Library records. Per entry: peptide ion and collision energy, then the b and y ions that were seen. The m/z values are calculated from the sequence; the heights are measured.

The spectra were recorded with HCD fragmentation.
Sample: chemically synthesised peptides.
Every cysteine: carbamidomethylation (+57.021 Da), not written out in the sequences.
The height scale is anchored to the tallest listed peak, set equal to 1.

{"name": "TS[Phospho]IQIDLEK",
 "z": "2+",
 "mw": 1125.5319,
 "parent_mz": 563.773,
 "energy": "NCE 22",
 "mz_array": [147.11, 269.05, 276.16, 382.14, 389.24, 429.75, 504.27, 510.20, 617.35, 623.28, 738.31, 745.41, 851.39, 858.49, 1025.49],
 "intensity_array": [0.15, 0.22, 0.12, 0.06, 0.23, 0.11, 0.47, 0.11, 0.66, 0.07, 0.05, 1.00, 0.04, 0.35, 0.10],
 "label": ["y1", "b2", "y2", "b3", "y3", "y7^2", "y4", "b4", "y5", "b5", "b6", "y6", "b7", "y7", "y8"]}

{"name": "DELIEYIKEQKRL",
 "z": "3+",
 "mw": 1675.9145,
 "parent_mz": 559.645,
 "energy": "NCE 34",
 "mz_array": [245.08, 288.20, 358.16, 401.25, 416.30, 457.79, 471.24, 539.32, 544.36, 603.85, 660.39, 673.40, 716.93, 801.49, 914.58, 1077.64, 1206.68],
 "intensity_array": [1.00, 0.06, 0.21, 0.17, 0.05, 0.14, 0.01, 0.35, 0.11, 0.71, 0.66, 0.26, 0.39, 0.32, 0.12, 0.09, 0.06],
 "label": ["b2", "y2", "b3", "y6^2", "y3", "y7^2", "b4", "y8^2", "y4", "y9^2", "y10^2", "y5", "y11^2", "y6", "y7", "y8", "y9"]}

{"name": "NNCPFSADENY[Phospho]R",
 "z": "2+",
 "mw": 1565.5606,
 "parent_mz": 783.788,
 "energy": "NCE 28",
 "mz_array": [175.12, 229.09, 389.12, 532.19, 589.73, 661.23, 669.74, 776.26, 847.30, 934.33, 1081.40, 1178.45, 1338.48],
 "intensity_array": [0.02, 0.28, 0.46, 0.07, 0.18, 0.14, 0.23, 0.20, 0.19, 0.31, 0.14, 1.00, 0.05],
 "label": ["y1", "b2", "b3", "y3", "y9^2", "y4", "y10^2", "y5", "y6", "y7", "y8", "y9", "y10"]}

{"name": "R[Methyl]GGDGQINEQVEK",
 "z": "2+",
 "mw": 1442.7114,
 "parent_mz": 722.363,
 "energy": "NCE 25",
 "mz_array": [147.11, 276.16, 375.22, 400.19, 406.70, 457.22, 471.23, 503.28, 535.25, 584.79, 585.27, 632.33, 649.31, 698.36, 746.37, 812.40, 941.44, 1044.53, 1069.50, 1168.57, 1297.61],
 "intensity_array": [0.39, 0.60, 0.29, 1.00, 0.09, 0.04, 0.34, 0.31, 0.36, 0.44, 0.26, 0.13, 0.17, 0.43, 0.18, 0.25, 0.50, 0.91, 0.51, 0.77, 0.56],
 "label": ["y1", "y2", "y3", "b4", "b8^2", "b5", "b9^2", "y4", "b10^2", "b11^2", "b6", "y5", "b12^2", "b7", "y6", "b8", "b9", "y9", "b10", "b11", "b12"]}

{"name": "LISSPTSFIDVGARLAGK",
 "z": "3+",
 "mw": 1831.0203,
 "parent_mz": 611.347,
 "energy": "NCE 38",
 "mz_array": [147.11, 204.13, 227.18, 275.17, 314.21, 386.25, 388.26, 443.76, 500.30, 573.84, 615.39, 617.35, 667.88, 672.42, 716.40, 759.92, 771.48, 803.43, 886.51, 999.59, 1146.66, 1217.64, 1233.69, 1334.74, 1431.80],
 "intensity_array": [0.07, 0.12, 0.40, 0.08, 0.05, 0.07, 0.05, 0.02, 0.05, 0.06, 0.07, 0.11, 0.07, 0.68, 0.35, 0.02, 0.73, 0.06, 1.00, 0.64, 0.32, 0.01, 0.39, 0.18, 0.07],
 "label": ["y1", "y2", "b2", "y3", "b3", "y8^2", "y4", "y9^2", "y10^2", "y11^2", "y6", "y12^2", "y13^2", "y7", "y14^2", "y15^2", "y8", "y16^2", "y9", "y10", "y11", "b12", "y12", "y13", "y14"]}

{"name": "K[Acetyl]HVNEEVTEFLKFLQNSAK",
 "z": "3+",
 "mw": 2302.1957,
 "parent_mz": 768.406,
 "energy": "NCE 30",
 "mz_array": [147.11, 218.15, 305.18, 308.17, 390.19, 407.24, 419.22, 439.72, 468.27, 490.25, 521.28, 524.81, 547.28, 554.77, 598.35, 628.30, 650.33, 660.37, 662.87, 713.39, 762.92, 779.37, 807.44, 822.43, 827.45, 878.44, 878.97, 891.97, 935.53, 943.00, 948.99, 979.48, 998.52, 1048.61, 1067.05, 1108.53, 1195.68, 1255.60, 1324.73, 1368.68, 1425.77],
 "intensity_array": [0.27, 0.17, 0.11, 1.00, 0.06, 0.36, 0.13, 0.04, 0.17, 0.12, 0.08, 0.10, 0.26, 0.15, 0.17, 0.09, 0.11, 0.28, 0.03, 0.13, 0.06, 0.30, 0.88, 0.09, 0.07, 0.32, 0.11, 0.10, 0.55, 0.10, 0.58, 0.10, 0.88, 0.21, 0.10, 0.36, 0.17, 0.32, 0.06, 0.21, 0.09],
 "label": ["y1", "y2", "y3", "b2", "b6^2", "b3", "y4", "b7^2", "y8^2", "b8^2", "b4", "y9^2", "y5", "b9^2", "y10^2", "b10^2", "b5", "y6", "y11^2", "y12^2", "y13^2", "b6", "y7", "b13^2", "y14^2", "b7", "b14^2", "y15^2", "y8", "b15^2", "y16^2", "b8", "y17^2", "y9", "y18^2", "b9", "y10", "b10", "y11", "b11", "y12"]}

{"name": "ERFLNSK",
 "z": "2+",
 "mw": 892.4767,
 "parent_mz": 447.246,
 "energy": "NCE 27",
 "mz_array": [147.11, 234.14, 286.15, 348.19, 382.72, 433.22, 546.30, 608.34, 660.35, 747.38],
 "intensity_array": [0.72, 0.57, 0.12, 0.21, 0.57, 0.10, 0.41, 0.21, 1.00, 0.77],
 "label": ["y1", "y2", "b2", "y3", "y6^2", "b3", "b4", "y5", "b5", "b6"]}

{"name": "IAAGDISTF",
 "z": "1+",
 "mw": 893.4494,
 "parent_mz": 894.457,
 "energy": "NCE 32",
 "mz_array": [166.09, 185.13, 256.17, 267.13, 313.19, 354.17, 428.21, 541.30, 628.33],
 "intensity_array": [0.07, 0.37, 0.12, 0.14, 0.03, 0.05, 1.00, 0.11, 0.04],
 "label": ["y1", "b2", "b3", "y2", "b4", "y3", "b5", "b6", "b7"]}